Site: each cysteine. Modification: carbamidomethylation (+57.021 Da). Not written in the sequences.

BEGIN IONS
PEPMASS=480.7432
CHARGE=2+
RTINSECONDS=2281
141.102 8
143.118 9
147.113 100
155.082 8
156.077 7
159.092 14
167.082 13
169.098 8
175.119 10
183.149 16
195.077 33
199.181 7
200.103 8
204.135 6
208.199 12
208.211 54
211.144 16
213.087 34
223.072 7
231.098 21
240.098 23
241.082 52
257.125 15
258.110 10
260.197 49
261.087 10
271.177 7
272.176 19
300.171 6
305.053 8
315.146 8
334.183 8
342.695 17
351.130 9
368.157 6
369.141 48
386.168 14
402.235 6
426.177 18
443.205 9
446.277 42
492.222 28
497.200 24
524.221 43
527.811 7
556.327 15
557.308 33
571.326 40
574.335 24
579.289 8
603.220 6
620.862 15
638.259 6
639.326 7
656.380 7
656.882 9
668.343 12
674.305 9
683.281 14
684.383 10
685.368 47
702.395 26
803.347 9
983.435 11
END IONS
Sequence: EEQQWIK
P(correct): 99%
Could also be: nothing close
Modifications: none; Cleavages seen: 5 of 6; Protein: Collectin-12 (Colec12, Q8K4Q8); Location: 649-655; Taxon: Mus musculus; Neutral mass: 959.472 Da; Order not fixed by the main ion series: none
Fragment annotation: 147.113 y1, 159.092 imm W, 231.098 a2, 240.098 internal EQ-H2O, 241.082 b2-H2O, 257.125 internal QQ, 258.110 internal EQ, 260.197 y2, 272.176 internal WI-CO, 300.171 internal WI, 315.146 internal QW, 368.157 internal EQQ-H2O, 369.141 b3-H2O, 386.168 internal EQQ, 443.205 internal QQW, 446.277 y3, 497.200 b4-H2O, 556.327 y4-H2O, 557.308 y4-NH3, 574.335 y4, 683.281 b5-H2O, 685.368 y5-NH3, 702.395 y5

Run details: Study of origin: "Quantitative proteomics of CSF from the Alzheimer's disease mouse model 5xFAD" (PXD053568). Sample species: Mus musculus. Experimental condition: material: cerebrospinal fluid. Digestion of the proteins employed trypsin. Instrument used: Q Exactive HF. Fragmentation used: HCD.